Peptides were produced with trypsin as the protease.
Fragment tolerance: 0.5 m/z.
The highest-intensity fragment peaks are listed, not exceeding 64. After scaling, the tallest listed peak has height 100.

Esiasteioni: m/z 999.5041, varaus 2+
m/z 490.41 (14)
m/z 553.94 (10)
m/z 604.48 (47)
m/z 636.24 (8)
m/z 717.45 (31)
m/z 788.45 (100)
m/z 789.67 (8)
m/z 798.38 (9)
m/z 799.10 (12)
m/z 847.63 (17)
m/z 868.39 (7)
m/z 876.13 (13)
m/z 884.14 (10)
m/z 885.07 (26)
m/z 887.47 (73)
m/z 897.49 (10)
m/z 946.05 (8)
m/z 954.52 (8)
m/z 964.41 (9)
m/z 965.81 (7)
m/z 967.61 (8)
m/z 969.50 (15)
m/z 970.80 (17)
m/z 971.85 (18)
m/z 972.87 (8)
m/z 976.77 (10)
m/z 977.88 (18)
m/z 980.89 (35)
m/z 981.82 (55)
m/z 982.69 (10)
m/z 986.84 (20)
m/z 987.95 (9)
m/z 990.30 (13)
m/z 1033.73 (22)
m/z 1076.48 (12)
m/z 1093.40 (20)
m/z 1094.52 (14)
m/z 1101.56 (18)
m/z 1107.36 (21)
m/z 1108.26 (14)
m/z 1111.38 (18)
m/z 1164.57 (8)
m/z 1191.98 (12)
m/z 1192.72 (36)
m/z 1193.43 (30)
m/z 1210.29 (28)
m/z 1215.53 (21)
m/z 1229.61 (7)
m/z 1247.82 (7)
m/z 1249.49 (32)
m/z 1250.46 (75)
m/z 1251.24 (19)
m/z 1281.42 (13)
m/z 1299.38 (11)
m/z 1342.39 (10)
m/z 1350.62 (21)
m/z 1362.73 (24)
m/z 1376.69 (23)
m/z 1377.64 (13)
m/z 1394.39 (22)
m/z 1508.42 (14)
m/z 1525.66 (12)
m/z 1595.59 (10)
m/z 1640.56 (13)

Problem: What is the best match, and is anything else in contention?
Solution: TQQDYFNTIVALNSQQK
How sure: 0.99
Lower-ranked matches: nothing close

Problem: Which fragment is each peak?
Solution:
490.41 y4
604.48 y5
636.24 b5
717.45 y6
788.45 y7
885.07 y15^2
887.47 y8
897.49 b7
990.30 parent-H2O^2
1093.40 b9-H2O
1094.52 b9-H2O 13C
1101.56 y10
1111.38 b9
1193.43 b10-NH3
1215.53 y11
1281.42 b11
1362.73 y12
1376.69 b12-H2O
1525.66 y13
1595.59 b14

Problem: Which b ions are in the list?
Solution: b5, b7, b9, b11 and b14.

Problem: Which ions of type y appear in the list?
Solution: y4, y5, y6, y7, y8, y10, y11, y12, y13 and y15.

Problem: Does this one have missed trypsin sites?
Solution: No site was missed.